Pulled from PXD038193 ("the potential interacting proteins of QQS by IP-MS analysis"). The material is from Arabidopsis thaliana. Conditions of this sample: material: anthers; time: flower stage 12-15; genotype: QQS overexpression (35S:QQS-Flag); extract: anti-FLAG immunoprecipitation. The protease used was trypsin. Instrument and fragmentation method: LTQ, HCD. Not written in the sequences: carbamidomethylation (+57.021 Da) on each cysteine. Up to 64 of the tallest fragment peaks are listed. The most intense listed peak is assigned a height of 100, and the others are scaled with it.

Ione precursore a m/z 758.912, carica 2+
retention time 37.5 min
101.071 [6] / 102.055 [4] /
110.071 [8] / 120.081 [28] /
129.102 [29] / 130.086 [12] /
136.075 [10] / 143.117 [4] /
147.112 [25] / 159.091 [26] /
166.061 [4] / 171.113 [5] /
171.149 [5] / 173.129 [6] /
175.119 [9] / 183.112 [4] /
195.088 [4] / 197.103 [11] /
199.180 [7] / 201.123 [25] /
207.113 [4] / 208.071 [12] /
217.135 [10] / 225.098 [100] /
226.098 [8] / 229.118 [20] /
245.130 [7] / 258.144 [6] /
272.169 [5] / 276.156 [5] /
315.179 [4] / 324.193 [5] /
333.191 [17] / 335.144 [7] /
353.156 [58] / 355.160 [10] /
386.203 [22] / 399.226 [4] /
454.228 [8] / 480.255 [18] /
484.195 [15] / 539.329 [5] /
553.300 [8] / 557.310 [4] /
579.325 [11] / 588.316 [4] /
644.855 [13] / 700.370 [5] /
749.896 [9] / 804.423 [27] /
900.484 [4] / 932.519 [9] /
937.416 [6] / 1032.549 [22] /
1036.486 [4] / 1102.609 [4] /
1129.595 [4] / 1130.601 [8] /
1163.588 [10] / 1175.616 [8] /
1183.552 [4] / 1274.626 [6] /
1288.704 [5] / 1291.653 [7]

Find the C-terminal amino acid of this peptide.
Residue: lysine (K).

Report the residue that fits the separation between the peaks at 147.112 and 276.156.
gap=129.044; residue=glutamate (E); residue mass=129.043

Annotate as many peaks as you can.
y1 +K at 147.112 | y2 +E at 276.156 | y7 at 804.423 | y8 +K at 932.519 | y10 +GW at 1175.616 | y10^2 at 588.316 | y11 +L at 1288.704 | y11^2 at 644.855 | b2 +EV at 229.118 | b4 +LG at 399.226 | y1-H2O at 129.102 | y1-NH3 at 130.086 | y2-H2O at 258.144 | b3-H2O at 324.193 | a1 at 102.055 | a2 at 201.123 | precursor-H2O^2 at 749.896 | imm. Q at 101.071 | imm. F at 120.081 | imm. W at 159.091

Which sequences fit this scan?
EVLGWKPQVGFEK [very strong]

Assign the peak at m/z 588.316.
m/z 588.316 is labelled y10^2, which refers to the last 10 residues (GWKPQVGFEK), charge 2+.

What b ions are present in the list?
b2 and b4.